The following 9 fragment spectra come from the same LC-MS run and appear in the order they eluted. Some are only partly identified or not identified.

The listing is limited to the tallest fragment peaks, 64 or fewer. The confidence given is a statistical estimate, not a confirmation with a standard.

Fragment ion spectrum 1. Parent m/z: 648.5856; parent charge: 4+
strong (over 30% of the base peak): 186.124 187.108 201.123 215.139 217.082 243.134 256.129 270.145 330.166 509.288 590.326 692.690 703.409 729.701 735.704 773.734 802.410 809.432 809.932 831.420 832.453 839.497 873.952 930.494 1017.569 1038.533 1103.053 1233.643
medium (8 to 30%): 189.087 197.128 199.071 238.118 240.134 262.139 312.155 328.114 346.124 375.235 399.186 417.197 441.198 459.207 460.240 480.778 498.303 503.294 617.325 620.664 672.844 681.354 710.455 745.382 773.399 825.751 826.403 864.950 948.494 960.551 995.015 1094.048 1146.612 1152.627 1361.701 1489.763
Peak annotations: 375.235 (y3 +TVR), 503.294 (y4 +Q), 590.326 (y5 +S), 703.409 (y6 +I), 832.453 (y7 +E), 960.551 (y8 +K), 480.778 (y8^2), 1017.569 (y9 +G), 509.288 (y9^2), 1146.612 (y10 +E), 1233.643 (y11 +S), 617.325 (y11^2), 1361.701 (y12 +Q), 681.354 (y12^2), 1489.763 (y13 +Q), 745.382 (y13^2), 809.432 (y14^2 +K), 873.952 (y15^2 +Q[+0.9840]), 930.494 (y16^2 +L), 620.664 (y16^3), 995.015 (y17^2 +E), 1038.533 (y18^2 +S), 692.690 (y18^3), 1103.053 (y19^2 +E), 735.704 (y19^3), 773.399 (y20^3 +L), 802.410 (y21^3 +S), 831.420 (y22^3 +S), 187.108 (b2 +VS), 672.844 (y12-NH3^2), 864.950 (y15-H2O^2), 1094.048 (y19-H2O^2), 256.129 (b3-H2O), 186.124 (internal-GK), 189.087 (internal-ES-CO), 199.071 (internal-ES-H2O), 201.123 (internal-SL), 215.139 (internal-LE-CO), 217.082 (internal-ES), 243.134 (internal-LE), 312.155 (internal-SLE-H2O), 328.114 (internal-ESE-H2O), 330.166 (internal-SLE), 346.124 (internal-ESE), 417.197 (internal-SSLE), 459.207 (internal-LESE), 773.734 (y20^3 isotope), 809.932 (y14^2 isotope)
Assignment: VSSLESELQ[+0.9840]KQQSEGKEISQTVR
How sure: highly likely
Molecular formula: C107H183N31O43; Backbone bonds with an ion: 20 of 22; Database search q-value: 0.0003

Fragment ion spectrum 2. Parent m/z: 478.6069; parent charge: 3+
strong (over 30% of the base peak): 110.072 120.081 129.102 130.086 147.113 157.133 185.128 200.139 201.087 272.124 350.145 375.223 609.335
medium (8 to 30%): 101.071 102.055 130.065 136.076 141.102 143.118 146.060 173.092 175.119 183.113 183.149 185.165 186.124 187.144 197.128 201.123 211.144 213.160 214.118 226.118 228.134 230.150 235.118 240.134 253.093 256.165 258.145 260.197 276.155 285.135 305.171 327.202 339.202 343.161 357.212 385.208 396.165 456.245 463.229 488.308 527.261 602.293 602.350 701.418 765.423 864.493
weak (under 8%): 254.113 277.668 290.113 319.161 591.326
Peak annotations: 147.113 (y1 +K), 276.155 (y2 +E), 375.223 (y3 +V), 488.308 (y4 +I), 602.350 (y5 +N), 701.418 (y6 +V), 230.150 (b2 +TK), 129.102 (y1-H2O), 130.086 (y1-NH3), 258.145 (y2-H2O), 357.212 (y3-H2O), 602.293 (b5-H2O), 102.055 (imm. E)
Assignment: TKSW[+15.9949]TLVNIVEK
How sure: more likely than not

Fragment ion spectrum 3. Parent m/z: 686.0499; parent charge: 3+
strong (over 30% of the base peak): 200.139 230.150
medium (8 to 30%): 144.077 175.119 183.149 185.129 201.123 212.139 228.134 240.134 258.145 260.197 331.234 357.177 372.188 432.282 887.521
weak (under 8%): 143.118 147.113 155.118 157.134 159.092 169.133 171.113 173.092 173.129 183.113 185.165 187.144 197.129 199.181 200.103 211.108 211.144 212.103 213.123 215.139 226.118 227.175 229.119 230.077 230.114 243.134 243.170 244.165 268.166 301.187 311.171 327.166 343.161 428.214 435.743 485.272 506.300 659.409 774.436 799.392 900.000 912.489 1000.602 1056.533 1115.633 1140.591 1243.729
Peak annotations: 260.197 (y2 +KL), 331.234 (y3 +A), 432.282 (y4 +T), 659.409 (y6 +NI), 774.436 (y7 +D), 887.521 (y8 +L), 1000.602 (y9 +I), 1115.633 (y10 +D), 1243.729 (y11 +K), 900.000 (y16^2), 258.145 (b2 +[+57.0215]-SI), 372.188 (b3 +N), 485.272 (b4 +L), 1056.533 (b9), 243.170 (y2-NH3), 240.134 (b2-H2O), 230.150 (a2), 173.092 (internal-TA), 187.144 (internal-IT-CO), 197.129 (internal-IT-H2O), 199.181 (internal-IL-CO), 200.103 (internal-AQ), 200.139 (internal-AK), 201.123 (internal-DI-CO), 215.139 (internal-IT), 227.175 (internal-IL), 228.134 (internal-IN), 229.119 (internal-DI), 230.077 (internal-DN), 243.134 (internal-LE), 301.187 (internal-TAK), 343.161 (internal-LDN), 357.177 (internal-NLE), 428.214 (internal-NLEA)
Assignment: [+57.0215]-SINLEAQKDILDNITAKL
How sure: more likely than not

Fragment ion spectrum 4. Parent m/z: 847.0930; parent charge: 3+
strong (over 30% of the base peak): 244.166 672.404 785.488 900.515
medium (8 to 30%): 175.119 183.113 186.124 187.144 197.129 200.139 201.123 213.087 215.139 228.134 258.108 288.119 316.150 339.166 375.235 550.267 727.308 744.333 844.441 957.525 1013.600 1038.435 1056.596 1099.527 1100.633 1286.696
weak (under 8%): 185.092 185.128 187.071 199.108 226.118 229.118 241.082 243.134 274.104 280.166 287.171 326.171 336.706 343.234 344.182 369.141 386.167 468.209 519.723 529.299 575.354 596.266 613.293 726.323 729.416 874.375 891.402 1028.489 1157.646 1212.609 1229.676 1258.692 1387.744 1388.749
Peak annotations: 175.119 (y1 +R), 375.235 (y3 +SL), 575.354 (y5 +TV), 672.404 (y6 +P), 336.706 (y6^2), 785.488 (y7 +I), 900.515 (y8 +D), 1013.600 (y9 +L), 1100.633 (y10 +S), 1229.676 (y11 +E), 1286.696 (y12 +G), 1387.744 (y13 +T), 228.134 (b2 +QV), 613.293 (b5 +QEQ), 744.333 (b6 +M), 891.402 (b7 +F), 1038.435 (b8 +M[+15.9949]), 339.166 (b3-NH3), 468.209 (b4-NH3), 596.266 (b5-NH3), 726.323 (b6-H2O), 727.308 (b6-NH3), 874.375 (b7-NH3), 200.139 (a2), 183.113 (internal-SL-H2O), 187.071 (internal-GE), 187.144 (internal-IT-CO), 197.129 (internal-IT-H2O), 199.108 (internal-PT), 201.123 (internal-SL), 215.139 (internal-IT), 229.118 (internal-LD), 258.108 (internal-QE), 274.104 (internal-GES), 288.119 (internal-TGE), 316.150 (internal-SLD), 326.171 (internal-DIP), 386.167 (internal-QEQ), 1388.749 (y13 isotope)
Assignment: QVQEQMFM[+15.9949]ITGESLDIPTVSLR isolated at M+1
How sure: almost certain
Molecular formula: C109H180N28O37S2; Backbone bonds with an ion: 16 of 21; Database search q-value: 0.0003

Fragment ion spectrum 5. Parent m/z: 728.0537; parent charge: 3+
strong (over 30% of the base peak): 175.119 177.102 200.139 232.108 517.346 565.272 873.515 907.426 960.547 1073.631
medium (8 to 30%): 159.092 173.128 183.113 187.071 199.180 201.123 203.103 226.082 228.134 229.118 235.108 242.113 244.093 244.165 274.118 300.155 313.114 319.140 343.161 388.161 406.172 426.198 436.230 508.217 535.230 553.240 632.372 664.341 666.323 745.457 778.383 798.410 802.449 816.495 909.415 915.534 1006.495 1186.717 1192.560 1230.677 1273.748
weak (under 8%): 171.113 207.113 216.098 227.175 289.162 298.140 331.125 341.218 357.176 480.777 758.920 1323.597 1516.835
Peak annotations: 175.119 (y1 +R), 517.346 (y4 +TLK), 632.372 (y5 +D), 745.457 (y6 +I), 816.495 (y7 +A), 873.515 (y8 +G), 960.547 (y9 +S), 480.777 (y9^2), 1073.631 (y10 +L), 1186.717 (y11 +L), 1273.748 (y12 +S), 1516.835 (y14 +NE), 758.920 (y14^2), 319.140 (b2 +[+57.0215]-FN), 406.172 (b3 +S), 553.240 (b4 +F), 666.323 (b5 +I), 909.415 (b7 +NE), 200.139 (y3-NH3^2), 388.161 (b3-H2O), 535.230 (b4-H2O), 177.102 (a1), 173.128 (internal-SL-CO), 183.113 (internal-SL-H2O), 199.180 (internal-LL-CO), 201.123 (internal-SL), 207.113 (internal-SF-CO), 216.098 (internal-SGA), 226.082 (internal-NE-H2O), 227.175 (internal-LL), 228.134 (internal-IN), 229.118 (internal-ID), 235.108 (internal-SF), 244.093 (internal-NE), 300.155 (internal-AID), 313.114 (internal-NES-H2O), 331.125 (internal-NES), 357.176 (internal-INE)
Assignment: [+57.0215]-FNSFINESLLSGAIDTLKR
How sure: more likely than not

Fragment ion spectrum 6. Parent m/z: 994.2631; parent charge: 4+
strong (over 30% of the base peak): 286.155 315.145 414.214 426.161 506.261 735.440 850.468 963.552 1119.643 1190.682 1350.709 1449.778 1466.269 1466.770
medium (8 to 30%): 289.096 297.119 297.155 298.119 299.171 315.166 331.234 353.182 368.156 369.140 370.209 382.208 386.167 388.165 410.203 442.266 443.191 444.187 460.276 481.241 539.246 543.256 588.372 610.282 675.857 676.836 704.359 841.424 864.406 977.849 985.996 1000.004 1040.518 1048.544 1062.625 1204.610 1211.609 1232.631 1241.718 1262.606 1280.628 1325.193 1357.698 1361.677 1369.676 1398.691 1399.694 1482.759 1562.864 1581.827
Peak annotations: 331.234 (y3 +AIK), 460.276 (y4 +E), 588.372 (y5 +K), 735.440 (y6 +F), 850.468 (y7 +D), 963.552 (y8 +I), 1062.625 (y9 +V), 1119.643 (y10 +G), 1190.682 (y11 +A), 1350.709 (y12 +C[+57.0215]), 675.857 (y12^2), 1449.778 (y13 +V), 1562.864 (y14 +L), 1232.631 (y23^2), 1466.269 (y28^2), 977.849 (y28^3), 286.155 (b2 +VW), 414.214 (b3 +Q), 543.256 (b4 +E), 841.424 (b7 +QGL), 1040.518 (b9 +AQ), 442.266 (y4-H2O), 289.096 (internal-C[+57.0215]AG), 297.155 (internal-AQP), 299.171 (internal-QGL), 315.145 (internal-WQ), 368.156 (internal-QEQ-H2O), 370.209 (internal-QGLA), 386.167 (internal-QEQ), 388.165 (internal-VC[+57.0215]AG), 443.191 (internal-QEQG), 444.187 (internal-WQE), 1466.770 (y28^2 isotope)
Assignment: VWQEQGLAQPSVLAGHSLGEYSALVC[+57.0215]AGVIDFKEAIK isolated at M+3
How sure: highly likely
Molecular formula: C179H280N46O54S; Backbone bonds with an ion: 18 of 36; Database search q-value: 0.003

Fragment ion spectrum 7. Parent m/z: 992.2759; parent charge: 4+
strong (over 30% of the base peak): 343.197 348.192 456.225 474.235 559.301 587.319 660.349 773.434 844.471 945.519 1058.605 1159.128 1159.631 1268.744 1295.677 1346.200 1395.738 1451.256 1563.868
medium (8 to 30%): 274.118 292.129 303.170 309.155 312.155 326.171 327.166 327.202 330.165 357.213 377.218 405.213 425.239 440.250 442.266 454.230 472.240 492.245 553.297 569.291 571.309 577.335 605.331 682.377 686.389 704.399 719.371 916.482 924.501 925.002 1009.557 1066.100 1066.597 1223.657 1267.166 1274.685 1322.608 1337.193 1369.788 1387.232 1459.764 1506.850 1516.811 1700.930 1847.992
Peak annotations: 559.301 (y5), 660.349 (y6 +T), 773.434 (y7 +I), 844.471 (y8 +A), 945.519 (y9 +T), 1058.605 (y10 +L), 1268.744 (y12 +PL), 1369.788 (y13 +T), 1506.850 (y14 +H), 1563.868 (y15 +G), 1700.930 (y16 +H), 1847.992 (y17 +F), 924.501 (y17^2), 1009.557 (y19^2 +GI), 1066.100 (y20^2 +L), 1159.128 (y22^2 +GE), 1223.657 (y23^2 +E), 1267.166 (y24^2 +S), 1295.677 (y25^2 +G), 1346.200 (y26^2 +T), 1395.738 (y27^2 +V), 1459.764 (y28^2 +Q), 348.192 (b3 +SLF), 492.245 (b5 +SG), 605.331 (b6 +L), 704.399 (b7 +V), 1337.193 (y26-H2O^2), 1387.232 (y27-NH3^2), 1451.256 (y28-NH3^2), 474.235 (b5-H2O), 587.319 (b6-H2O), 686.389 (b7-H2O), 916.482 (b9-H2O), 577.335 (a6), 274.118 (internal-FSG-H2O), 292.129 (internal-FSG), 312.155 (internal-VET-H2O), 330.165 (internal-VET), 343.197 (internal-TIQ), 357.213 (internal-SGLV), 405.213 (internal-LFSG), 442.266 (internal-TIQV), 472.240 (internal-ETIQ), 925.002 (y17^2 isotope), 1066.597 (y20^2 isotope), 1159.631 (y22^2 isotope)
Assignment: SLFSGLVETIQVTGSEGELGIFHGHTPLLTAITPGMVR isolated at M+1
How sure: almost certain
Molecular formula: C178H286N46O54S; Backbone bonds with an ion: 25 of 37; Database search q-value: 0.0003

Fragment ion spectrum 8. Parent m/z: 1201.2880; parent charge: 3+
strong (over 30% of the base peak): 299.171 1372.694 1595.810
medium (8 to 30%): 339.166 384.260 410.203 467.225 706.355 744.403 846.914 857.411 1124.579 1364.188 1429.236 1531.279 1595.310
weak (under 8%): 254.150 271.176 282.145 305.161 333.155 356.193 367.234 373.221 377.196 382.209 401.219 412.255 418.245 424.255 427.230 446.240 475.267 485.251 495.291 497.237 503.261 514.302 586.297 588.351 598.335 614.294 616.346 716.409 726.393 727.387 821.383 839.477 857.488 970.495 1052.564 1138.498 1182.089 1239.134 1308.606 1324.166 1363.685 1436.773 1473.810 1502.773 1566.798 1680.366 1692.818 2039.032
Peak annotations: 377.196 (y3 +MAR), 706.355 (y6 +SIE), 821.383 (y7 +D), 1138.498 (y10 +TSE), 1308.606 (y12 +AV), 1692.818 (y15 +RVE), 846.914 (y15^2), 1124.579 (y20^2), 1182.089 (y21^2 +D), 1324.166 (y24^2 +GNL), 1372.694 (y25^2 +P), 1429.236 (y26^2 +I), 1502.773 (y27^2 +F), 1531.279 (y28^2 +G), 1566.798 (y29^2 +A), 1595.310 (y30^2 +G), 1680.366 (y32^2 +GI), 299.171 (b3 +IQG), 412.255 (b4 +I), 744.403 (b8), 857.488 (b9 +I), 1363.685 (y25-H2O^2), 1364.188 (y25-NH3^2), 282.145 (b3-NH3), 726.393 (b8-H2O), 839.477 (b9-H2O), 271.176 (a3), 384.260 (a4), 716.409 (a8), 333.155 (internal-GAGF), 356.193 (internal-QGIG), 382.209 (internal-IPGN), 497.237 (internal-PGNLD), 1595.810 (y30^2 isotope)
Assignment: IQGIGAGFIPGNLDLTLIDRVEAVTSEDSIEMAR isolated at M+1
How sure: almost certain
Molecular formula: C156H258N42O53S; Backbone bonds with an ion: 17 of 33; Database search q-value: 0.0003

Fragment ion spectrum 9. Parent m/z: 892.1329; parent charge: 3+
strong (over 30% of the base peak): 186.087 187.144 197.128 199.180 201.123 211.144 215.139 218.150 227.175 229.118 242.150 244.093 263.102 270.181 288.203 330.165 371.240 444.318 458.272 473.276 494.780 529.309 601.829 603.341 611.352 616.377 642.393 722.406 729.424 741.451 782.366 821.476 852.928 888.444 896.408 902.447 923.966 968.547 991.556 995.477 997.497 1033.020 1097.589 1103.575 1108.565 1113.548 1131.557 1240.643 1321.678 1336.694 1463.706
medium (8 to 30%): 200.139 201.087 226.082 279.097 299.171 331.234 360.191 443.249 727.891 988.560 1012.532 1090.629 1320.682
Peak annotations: 218.150 (y2 +AK), 331.234 (y3 +L), 444.318 (y4 +I), 722.406 (y6 +YD), 821.476 (y7 +V), 968.547 (y8 +F), 1097.589 (y9 +E), 603.341 (b4), 902.447 (b7 +PSD), 1131.557 (b9 +QT), 1463.706 (b12 +FAN), 200.139 (y2-H2O), 201.123 (y2-NH3), 1113.548 (b9-H2O)
Assignment: IRFWPSDQTFANIEFVYDILAK isolated at M+1
How sure: almost certain
Molecular formula: C128H185N29O34; Backbone bonds with an ion: 11 of 21; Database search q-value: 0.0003

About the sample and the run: The origin of the sample is Aliivibrio salmonicida LFI1238. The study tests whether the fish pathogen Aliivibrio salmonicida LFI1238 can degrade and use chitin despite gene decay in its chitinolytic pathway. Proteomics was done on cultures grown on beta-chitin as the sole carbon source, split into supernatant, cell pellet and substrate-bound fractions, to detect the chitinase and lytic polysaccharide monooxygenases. Recorded for this sample: strain: LFI1238; medium: minimal medium with 1% beta-chitin as sole carbon source; time: mid-exponential phase. Enzymatic digestion was performed using trypsin. Instrument: Q Exactive (fragmentation by HCD).